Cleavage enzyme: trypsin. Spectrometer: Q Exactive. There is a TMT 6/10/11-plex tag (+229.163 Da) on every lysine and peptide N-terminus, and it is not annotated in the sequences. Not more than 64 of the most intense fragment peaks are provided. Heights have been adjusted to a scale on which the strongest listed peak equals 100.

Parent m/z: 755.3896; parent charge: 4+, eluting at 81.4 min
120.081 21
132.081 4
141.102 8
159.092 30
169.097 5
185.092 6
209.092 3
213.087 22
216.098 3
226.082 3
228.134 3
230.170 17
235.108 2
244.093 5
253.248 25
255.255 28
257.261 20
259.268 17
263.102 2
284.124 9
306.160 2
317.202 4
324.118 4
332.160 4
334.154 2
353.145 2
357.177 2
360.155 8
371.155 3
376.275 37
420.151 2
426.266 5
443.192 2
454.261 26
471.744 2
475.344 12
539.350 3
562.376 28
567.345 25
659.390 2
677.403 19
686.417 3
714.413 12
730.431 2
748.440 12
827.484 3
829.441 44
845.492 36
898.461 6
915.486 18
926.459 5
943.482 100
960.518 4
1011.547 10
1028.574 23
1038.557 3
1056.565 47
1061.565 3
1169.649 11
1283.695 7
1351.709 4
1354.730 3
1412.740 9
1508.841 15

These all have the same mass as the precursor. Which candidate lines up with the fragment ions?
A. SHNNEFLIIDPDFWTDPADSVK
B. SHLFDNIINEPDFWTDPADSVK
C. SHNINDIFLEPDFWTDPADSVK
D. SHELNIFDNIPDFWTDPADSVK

Option B: SHLFDNIINEPDFWTDPADSVK. Matched b and y ions: 11 for A, 18 for B, 12 for C and 11 for D.

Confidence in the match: 99%
Peak annotations: 376.275: y1; 475.344: y2; 562.376: y3; 677.403: y4; 748.440: y5; 845.492: y6; 960.518: y7; 1061.565: y8; 317.202: b1; 454.261: b2; 567.345: b3; 714.413: b4; 829.441: b5; 943.482: b6; 1056.565: b7; 1169.649: b8; 1283.695: b9; 1412.740: b10; 659.390: y4-H2O; 730.431: y5-H2O; 827.484: y6-H2O; 926.459: b6-NH3; 1038.557: b7-H2O; 426.266: a2; 539.350: a3; 686.417: a4; 915.486: a6; 1028.574: a7; 141.102: int(PA-CO); 169.097: int(PA); 185.092: int(PD-CO); 213.087: int(PD); 216.098: int(NE-CO); 226.082: int(NE-H2O); 228.134: int(NI); 235.108: int(FD-CO); 244.093: int(NE); 263.102: int(FD); 284.124: int(DPA); 306.160: int(FW-CO); 334.154: int(FW); 357.177: int(INE); 360.155: int(PDF); 371.155: int(PADS); 120.081: imm(F); 159.092: imm(W); 230.170: tag ion